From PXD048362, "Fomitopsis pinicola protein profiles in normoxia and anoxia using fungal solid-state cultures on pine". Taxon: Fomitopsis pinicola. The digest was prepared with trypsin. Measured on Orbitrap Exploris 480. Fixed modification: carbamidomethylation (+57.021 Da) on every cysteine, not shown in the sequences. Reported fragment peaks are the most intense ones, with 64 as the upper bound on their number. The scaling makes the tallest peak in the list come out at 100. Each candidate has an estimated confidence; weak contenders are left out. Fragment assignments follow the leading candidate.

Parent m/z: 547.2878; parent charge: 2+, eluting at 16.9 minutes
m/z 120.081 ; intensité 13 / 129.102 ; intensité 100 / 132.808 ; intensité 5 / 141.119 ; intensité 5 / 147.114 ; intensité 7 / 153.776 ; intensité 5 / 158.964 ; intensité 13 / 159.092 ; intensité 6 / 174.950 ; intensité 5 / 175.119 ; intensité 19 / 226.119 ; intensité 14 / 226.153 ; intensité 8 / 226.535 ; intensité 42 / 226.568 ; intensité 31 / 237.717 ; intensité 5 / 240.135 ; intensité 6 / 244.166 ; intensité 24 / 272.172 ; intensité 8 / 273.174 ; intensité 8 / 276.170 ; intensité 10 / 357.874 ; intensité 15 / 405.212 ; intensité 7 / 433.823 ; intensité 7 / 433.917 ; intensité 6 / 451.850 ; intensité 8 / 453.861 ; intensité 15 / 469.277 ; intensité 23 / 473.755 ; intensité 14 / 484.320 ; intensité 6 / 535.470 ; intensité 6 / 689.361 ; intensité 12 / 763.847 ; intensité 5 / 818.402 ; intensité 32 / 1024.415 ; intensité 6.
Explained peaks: 147.114 = y1; 244.166 = y2; 469.277 = y4; 689.361 = y6; 818.402 = y7; 473.755 = y8 2+; 276.170 = b2; 405.212 = b3; 129.102 = y1-H2O; 226.153 = y2-H2O; 120.081 = imm(F)
Putative peptide: FKEGYPQPK [99%]
PTMs: none; Mass error: +0.6 ppm; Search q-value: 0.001; Measured neutral mass: 1092.561 Da